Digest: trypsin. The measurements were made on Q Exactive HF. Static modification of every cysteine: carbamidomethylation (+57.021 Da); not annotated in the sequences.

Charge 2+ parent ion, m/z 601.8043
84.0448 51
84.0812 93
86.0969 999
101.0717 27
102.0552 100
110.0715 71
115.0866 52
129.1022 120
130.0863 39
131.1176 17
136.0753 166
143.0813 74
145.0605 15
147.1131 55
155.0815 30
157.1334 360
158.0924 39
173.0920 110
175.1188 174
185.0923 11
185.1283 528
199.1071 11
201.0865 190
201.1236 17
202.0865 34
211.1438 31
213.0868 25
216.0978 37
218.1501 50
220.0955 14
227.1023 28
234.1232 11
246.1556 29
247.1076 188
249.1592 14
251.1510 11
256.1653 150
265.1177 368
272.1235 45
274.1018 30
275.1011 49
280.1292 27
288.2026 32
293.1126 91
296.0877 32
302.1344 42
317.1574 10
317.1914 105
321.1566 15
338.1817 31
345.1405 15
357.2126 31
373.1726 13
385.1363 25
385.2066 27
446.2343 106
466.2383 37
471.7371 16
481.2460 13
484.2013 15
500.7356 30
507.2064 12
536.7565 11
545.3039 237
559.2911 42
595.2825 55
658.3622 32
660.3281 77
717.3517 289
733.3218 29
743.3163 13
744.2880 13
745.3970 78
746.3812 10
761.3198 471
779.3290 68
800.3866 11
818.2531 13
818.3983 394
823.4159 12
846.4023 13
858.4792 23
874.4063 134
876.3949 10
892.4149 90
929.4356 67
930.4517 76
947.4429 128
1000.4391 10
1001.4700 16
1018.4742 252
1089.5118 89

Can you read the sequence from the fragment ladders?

Neutral precursor mass: 1201.594 Da, from m/z 601.8043 at charge 2+.

Reading from the C-terminal end, the y series starts at water plus a proton (19.018):
y1 175.1188: +156.1010 = R
y2 246.1556: +71.0368 = A
y3 317.1914: +71.0358 = A
y4 446.2343: +129.0429 = E
y5 545.3039: +99.0696 = V
y6 660.3281: +115.0242 = D
y7 717.3517: +57.0236 = G
y8 818.3983: +101.0466 = T
y9 947.4429: +129.0446 = E
y10 1018.4742: +71.0313 = A
y11 1089.5118: +71.0376 = A
Last y ion to MH+: 113.09 = L/I

b-ion ladder, read starting at the N-terminus, from a single proton (1.007):
b2 185.1283: +184.1210 = a gap that could be A + L/I
b3 256.1653: +71.0370 = A
b4 385.2066: +129.0413 = E

The matched sequence, LAAETGDVEAAR, has a theoretical mass of 1201.594 Da. Telling L from I takes more than these masses.

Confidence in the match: 0.99
Annotated peaks:
m/z 84.0448: immonium E-H2O
m/z 86.0969: immonium L/I
m/z 102.0552: immonium E
m/z 115.0866: AA-CO internal
m/z 143.0813: AA internal
m/z 157.1334: a2
m/z 158.0924: y1-NH3
m/z 173.0920: AE-CO internal
m/z 175.1188: y1
m/z 185.1283: b2
m/z 201.0865: AE internal
m/z 246.1556: y2
m/z 256.1653: b3
m/z 272.1235: AAE internal
m/z 274.1018: TGD internal
m/z 302.1344: AET internal
m/z 317.1914: y3
m/z 357.2126: a4
m/z 373.1726: AAET internal
m/z 385.2066: b4
m/z 446.2343: y4
m/z 500.7356: y10-H2O^2
m/z 545.3039: y5
m/z 660.3281: y6
m/z 717.3517: y7
m/z 800.3866: y8-H2O
m/z 818.3983: y8
m/z 929.4356: y9-H2O
m/z 947.4429: y9
m/z 1018.4742: y10
m/z 1089.5118: y11